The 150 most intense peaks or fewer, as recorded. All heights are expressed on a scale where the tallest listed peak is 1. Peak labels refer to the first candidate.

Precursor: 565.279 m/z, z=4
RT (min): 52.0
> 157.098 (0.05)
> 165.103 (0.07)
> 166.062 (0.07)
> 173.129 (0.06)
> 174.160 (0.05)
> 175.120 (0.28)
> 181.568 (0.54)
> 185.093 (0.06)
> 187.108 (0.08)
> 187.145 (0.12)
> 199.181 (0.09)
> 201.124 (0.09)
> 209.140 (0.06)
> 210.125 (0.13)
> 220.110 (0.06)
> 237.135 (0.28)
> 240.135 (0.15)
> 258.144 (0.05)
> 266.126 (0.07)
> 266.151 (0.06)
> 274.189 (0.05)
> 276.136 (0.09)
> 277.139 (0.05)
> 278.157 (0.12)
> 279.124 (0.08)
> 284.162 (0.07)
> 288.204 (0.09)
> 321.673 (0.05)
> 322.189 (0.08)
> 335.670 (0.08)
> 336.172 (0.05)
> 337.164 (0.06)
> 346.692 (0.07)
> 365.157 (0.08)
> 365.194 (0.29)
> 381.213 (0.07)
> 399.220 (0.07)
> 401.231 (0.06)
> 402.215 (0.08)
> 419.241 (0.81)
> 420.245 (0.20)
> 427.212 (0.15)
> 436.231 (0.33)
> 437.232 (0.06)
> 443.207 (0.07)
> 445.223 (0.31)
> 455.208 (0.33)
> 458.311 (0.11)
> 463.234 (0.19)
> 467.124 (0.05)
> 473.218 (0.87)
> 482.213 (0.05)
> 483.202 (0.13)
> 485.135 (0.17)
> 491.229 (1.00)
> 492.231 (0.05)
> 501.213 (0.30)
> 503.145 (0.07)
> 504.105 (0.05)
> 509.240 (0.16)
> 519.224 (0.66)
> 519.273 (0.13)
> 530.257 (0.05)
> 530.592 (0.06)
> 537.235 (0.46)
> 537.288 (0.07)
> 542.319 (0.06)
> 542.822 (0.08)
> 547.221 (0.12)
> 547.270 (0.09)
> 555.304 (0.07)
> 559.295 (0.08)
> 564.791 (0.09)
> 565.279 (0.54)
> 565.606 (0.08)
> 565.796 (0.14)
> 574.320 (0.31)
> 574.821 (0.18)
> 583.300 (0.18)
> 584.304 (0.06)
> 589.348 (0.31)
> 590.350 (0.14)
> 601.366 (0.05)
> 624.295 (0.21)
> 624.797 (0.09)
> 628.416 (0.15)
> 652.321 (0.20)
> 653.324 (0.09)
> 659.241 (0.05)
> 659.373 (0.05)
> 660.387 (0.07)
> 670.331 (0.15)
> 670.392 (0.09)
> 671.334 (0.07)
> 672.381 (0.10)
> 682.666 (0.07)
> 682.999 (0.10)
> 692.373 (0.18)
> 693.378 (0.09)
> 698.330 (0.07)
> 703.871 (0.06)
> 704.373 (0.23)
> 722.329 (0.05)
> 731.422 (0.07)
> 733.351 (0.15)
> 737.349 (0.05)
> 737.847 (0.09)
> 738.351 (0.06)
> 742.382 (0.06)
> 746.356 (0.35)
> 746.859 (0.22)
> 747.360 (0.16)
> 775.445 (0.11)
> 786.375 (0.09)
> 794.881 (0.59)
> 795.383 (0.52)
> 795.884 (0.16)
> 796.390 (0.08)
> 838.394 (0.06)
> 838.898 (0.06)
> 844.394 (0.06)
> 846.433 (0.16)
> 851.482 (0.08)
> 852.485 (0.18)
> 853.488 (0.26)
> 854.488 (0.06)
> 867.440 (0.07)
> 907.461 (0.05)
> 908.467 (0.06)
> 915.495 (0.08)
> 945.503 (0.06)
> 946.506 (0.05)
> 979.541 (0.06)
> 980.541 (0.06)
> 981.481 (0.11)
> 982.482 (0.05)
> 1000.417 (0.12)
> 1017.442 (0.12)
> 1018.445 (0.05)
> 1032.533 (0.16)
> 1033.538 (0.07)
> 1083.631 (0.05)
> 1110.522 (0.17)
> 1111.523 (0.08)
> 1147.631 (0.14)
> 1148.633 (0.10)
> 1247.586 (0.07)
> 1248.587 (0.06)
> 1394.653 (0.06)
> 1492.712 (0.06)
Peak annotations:
ion	m/z
y3	419.241
y12^2+	794.881
precursor^4+	565.279
y12^2+ 13C	795.383
y11^2+	746.356
b4	436.231
y4	589.348
b3	365.194
y1	175.120
b2	237.135
y5	704.373
y11^2+ 13C	746.859
y9^2+	624.295
b6-18	652.321
y3 13C	420.245
b5	583.300
y8	1110.522
y12^2+ 13C2	795.884
b8-18	846.433
y11^2+ 13C2	747.360
b6	670.331
y4 13C	590.350
y3^2+	210.125
y7	981.481
b6-18 13C	653.324
y9^2+ 13C	624.797
y12-17^2+	786.375
y11-17^2+	737.847
b6^2+	335.670
y3-17	402.215
y8 13C	1111.523
y2	322.189
y12^2+ 13C3	796.390
y6	867.440
a5	555.304
y9	1247.586
b6 13C	671.334
b4 13C	437.232
y12^3+ 13C	530.592
y3-18	401.231
y10	1394.653
y11-17^2+ 13C	738.351
y9 13C	1248.587
internal HQA	337.164
b5 13C	584.304
a2	209.140
y13^2+	838.394
y13^2+ 13C	838.898
y12^3+	530.257
y7 13C	982.482
b6^2+ 13C	336.172
internal PPFHEN	722.329
y11-18^2+	737.349
Sequence: VHQAFSPPFHENYDK(+42.01)PFR - 99%
Modifications: acetylation on K15; Molecular formula: C106H144N28O28; Matched intensity: 41%; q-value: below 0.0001; Protein match: Mannan polymerase I complex VAN1 subunit (VAN1, P23642); Protein positions: 288-305; Protein's organism: Saccharomyces cerevisiae; Stretches of unproven order: V1-H2

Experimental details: Origin (species): Saccharomyces cerevisiae. Sample details: material: cells; medium: medium lacking leucine and uracil. Proteins were proteolysed with trypsin. Fragmentation was carried out by HCD, with Orbitrap Eclipse as the instrument.